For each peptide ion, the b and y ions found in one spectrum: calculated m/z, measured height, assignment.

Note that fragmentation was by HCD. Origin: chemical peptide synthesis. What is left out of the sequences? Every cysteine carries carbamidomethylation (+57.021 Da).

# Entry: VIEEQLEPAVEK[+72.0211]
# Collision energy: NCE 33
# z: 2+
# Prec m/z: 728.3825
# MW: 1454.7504
MZ  Int.  label
213.160  100.0  b2
342.202  32.1  b3
599.304  14.6  b5
744.377  49.2  y6
857.461  47.9  y7
985.520  65.6  y8
1114.563  40.3  y9
1243.605  83.8  y10

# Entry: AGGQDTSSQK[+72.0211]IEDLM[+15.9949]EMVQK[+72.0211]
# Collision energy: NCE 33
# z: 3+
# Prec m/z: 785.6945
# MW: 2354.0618
MZ  Int.  label
110.071  9.5  y1++
129.066  8.0  b2
186.087  23.6  b3
314.146  1.8  b4
347.193  3.8  y2
483.735  24.2  y7++
530.221  2.1  b6
541.249  5.2  y8++
605.770  5.4  y9++
966.463  100.0  y7
1081.490  24.8  y8
1210.533  33.7  y9

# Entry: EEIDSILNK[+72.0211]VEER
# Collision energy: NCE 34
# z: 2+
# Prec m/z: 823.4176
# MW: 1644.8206
MZ  Int.  label
175.119  19.1  y1
259.092  41.3  b2
304.162  18.4  y2
372.177  5.0  b3
433.204  18.2  y3
487.203  3.2  b4
532.273  18.6  y4
574.235  5.7  b5
687.320  2.7  b6
732.389  17.6  y5
846.432  58.9  y6
959.516  100.0  y7
1072.600  24.0  y8
1159.632  38.0  y9
1274.659  51.8  y10
1387.743  17.2  y11

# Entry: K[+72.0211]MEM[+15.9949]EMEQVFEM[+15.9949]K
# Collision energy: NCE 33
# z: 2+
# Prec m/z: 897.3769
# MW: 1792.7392
MZ  Int.  label
147.113  76.7  y1
294.148  91.1  y2
332.164  60.2  b2
423.191  32.8  y3
461.206  89.5  b3
570.259  100.0  y4
608.242  27.8  b4
669.328  35.6  y5
737.284  22.0  b5
797.386  22.7  y6
926.429  25.0  y7
1057.469  44.8  y8

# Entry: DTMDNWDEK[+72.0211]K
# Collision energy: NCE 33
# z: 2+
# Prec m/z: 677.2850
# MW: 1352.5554
MZ  Int.  label
147.113  29.2  y1
217.082  51.4  b2
347.229  62.3  y2
348.122  9.8  b3
463.149  24.6  b4
476.271  22.7  y3
591.298  60.7  y4
604.232  100.0  b9++
777.378  31.2  y5
891.421  41.0  y6
1006.448  83.4  y7
1137.488  35.1  y8